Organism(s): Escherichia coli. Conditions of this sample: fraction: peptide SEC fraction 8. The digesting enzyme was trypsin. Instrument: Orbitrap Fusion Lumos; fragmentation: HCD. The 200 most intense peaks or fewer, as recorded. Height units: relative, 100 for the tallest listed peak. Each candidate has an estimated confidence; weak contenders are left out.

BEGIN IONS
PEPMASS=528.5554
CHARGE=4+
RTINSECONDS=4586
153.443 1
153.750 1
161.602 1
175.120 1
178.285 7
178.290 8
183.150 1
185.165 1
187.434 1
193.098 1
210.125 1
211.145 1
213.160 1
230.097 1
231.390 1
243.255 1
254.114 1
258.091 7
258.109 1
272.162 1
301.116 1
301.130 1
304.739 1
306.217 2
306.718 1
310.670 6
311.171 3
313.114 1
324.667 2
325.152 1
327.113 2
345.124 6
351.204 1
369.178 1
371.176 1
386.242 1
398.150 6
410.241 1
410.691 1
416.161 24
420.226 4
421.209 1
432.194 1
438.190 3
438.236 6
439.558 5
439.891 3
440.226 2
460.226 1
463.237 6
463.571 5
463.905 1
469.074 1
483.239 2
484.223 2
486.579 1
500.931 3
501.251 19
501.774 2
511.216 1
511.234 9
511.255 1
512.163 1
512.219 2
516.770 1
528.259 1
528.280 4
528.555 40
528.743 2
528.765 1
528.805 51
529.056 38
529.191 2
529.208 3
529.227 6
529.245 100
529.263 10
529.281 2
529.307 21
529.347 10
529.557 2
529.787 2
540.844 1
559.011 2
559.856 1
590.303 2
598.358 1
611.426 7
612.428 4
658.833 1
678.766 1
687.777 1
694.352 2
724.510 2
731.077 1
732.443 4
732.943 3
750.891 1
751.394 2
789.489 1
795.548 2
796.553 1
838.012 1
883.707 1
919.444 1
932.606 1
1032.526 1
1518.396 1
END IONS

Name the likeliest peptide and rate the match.
YHHPIGDVLFHALPILLR, almost certain, 99%

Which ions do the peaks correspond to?
175.12	y1 +R
611.43	y5
306.22	y5++
724.51	y6 +L
795.55	y7 +A
932.61	y8 +H
732.44	y13++
301.13	b2 +YH
438.19	b3 +H
324.67	b5++ +PI
410.69	b7++ +GD
919.44	b8 +V
460.23	b8++
1032.53	b9 +L
516.77	b9++
590.30	b10++ +F
658.83	b11++ +H
439.56	b11+++
694.35	b12++ +A
463.24	b12+++
750.89	b13++ +L
500.93	b13+++
528.56	parent++++
306.72	y5++ 13C
439.89	b11+++ 13C
440.23	b11+++ 13C2
463.57	b12+++ 13C
463.91	b12+++ 13C2
528.81	parent++++ 13C
529.06	parent++++ 13C2
612.43	y5 13C
732.94	y13++ 13C
751.39	b13++ 13C
796.55	y7 13C